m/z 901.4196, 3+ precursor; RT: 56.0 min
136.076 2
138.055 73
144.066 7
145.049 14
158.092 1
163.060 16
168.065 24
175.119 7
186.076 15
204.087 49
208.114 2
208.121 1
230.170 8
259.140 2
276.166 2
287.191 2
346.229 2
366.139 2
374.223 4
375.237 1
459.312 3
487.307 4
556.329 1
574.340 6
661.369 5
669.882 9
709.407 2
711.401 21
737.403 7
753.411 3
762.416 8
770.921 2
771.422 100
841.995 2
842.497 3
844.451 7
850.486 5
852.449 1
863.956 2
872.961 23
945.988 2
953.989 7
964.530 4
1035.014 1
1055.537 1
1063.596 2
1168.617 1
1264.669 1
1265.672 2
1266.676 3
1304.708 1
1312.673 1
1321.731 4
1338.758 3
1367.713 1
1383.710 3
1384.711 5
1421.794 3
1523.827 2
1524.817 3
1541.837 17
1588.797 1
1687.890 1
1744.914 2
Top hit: (tmt)-GSLSYLN(HexNAc2Hex5Fuc1)VTR with an M+1 precursor [strong, 90%]
PTMs: a TMT 6/10/11-plex tag on the N-terminus and an N-glycan of composition HexNAc2Hex5Fuc1 on N7; Calculated monoisotopic mass: 2700.2314 Da; Share of listed intensity explained: 79%; Bond coverage: 9 of 9; From protein: Cathepsin D (CTSD, P07339); Location: 257-266; Species: Homo sapiens; Residues whose order the peaks leave open: none
Ions assigned: [(175.119, "y1"), (276.166, "y2"), (375.237, "y3"), (852.449, "y7"), (287.191, "b1"), (374.223, "b2"), (487.307, "b3"), (574.340, "b4"), (737.403, "b5"), (850.486, "b6"), (964.530, "b7"), (1063.596, "b8"), (158.092, "y1-NH3"), (259.140, "y2-NH3"), (556.329, "b4-H2O"), (346.229, "a2"), (459.312, "a3"), (709.407, "a5"), (138.055, "ox HexNAc fragment"), (144.066, "ox HexNAc fragment"), (168.065, "ox HexNAc-2H2O"), (186.076, "ox HexNAc-H2O"), (204.087, "ox HexNAc"), (366.139, "ox HexHexNAc"), (669.882, "Y0++"), (771.422, "Y1++"), (844.451, "Y1+Fuc++"), (872.961, "Y2++"), (945.988, "Y2+Fuc++"), (953.989, "Y3++"), (1035.014, "Y4++"), (1338.758, "Y0"), (1541.837, "Y1"), (1687.890, "Y1+Fuc"), (1744.914, "Y2"), (136.076, "imm. Y"), (230.170, "intact tag")]

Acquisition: Taxon: Homo sapiens. Experimental condition: run type: fraction series; material: cells; fraction: 4. Protease: trypsin. Run on Q Exactive HF, fragmented with HCD.